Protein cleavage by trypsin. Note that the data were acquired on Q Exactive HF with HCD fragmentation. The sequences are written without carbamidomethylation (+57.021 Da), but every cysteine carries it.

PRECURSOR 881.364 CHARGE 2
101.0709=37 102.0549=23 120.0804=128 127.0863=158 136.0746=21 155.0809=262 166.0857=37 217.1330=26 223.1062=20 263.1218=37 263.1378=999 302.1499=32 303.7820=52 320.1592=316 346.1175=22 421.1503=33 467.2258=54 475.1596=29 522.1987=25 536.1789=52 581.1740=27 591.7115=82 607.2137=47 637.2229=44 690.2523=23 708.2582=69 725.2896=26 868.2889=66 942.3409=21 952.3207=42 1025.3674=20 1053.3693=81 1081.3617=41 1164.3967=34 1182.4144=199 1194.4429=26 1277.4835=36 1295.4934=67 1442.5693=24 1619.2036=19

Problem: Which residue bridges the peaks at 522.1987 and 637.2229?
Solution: They sit 115.0242 apart, and that matches aspartate (D) (residue mass 115.0269).

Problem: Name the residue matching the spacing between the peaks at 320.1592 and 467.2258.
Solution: Observed difference: 147.0666. Matching residue: phenylalanine (F). Residue mass: 147.0684.

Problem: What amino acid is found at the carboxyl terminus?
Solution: Phenylalanine [F].

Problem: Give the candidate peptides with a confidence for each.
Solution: TPYCDACGQEIFGPF (secure)

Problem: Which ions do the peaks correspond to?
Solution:
y2	263.14
y3	320.16
int(GP)	155.08
b10	1182.41
int(GP-CO)	127.09
Imm-F	120.08
b9	1053.37
b6	708.26
b11	1295.49
b7	868.29
y4	467.23
int(PYCD)	536.18
int(PYCDA)	607.21
b5	637.22
Imm-Q	101.07
y1	166.09
b11-H2O	1277.48
b10-H2O	1164.40
int(PYC)	421.15
y3-H2O	302.15
int(CGQE)	475.16
b4	522.20
b12	1442.57
Imm-E	102.05
b6-H2O	690.25
int(CGQ)	346.12
Imm-Y	136.07

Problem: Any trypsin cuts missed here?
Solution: Zero missed sites.

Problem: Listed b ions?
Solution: b4, b5, b6, b7, b9, b10, b11 and b12.

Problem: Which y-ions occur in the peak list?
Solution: y1, y2, y3 and y4.

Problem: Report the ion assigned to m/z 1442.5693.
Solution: For m/z 1442.5693, the assignment is b12: the first 12 residues (TPYCDACGQEIF), charge 1+.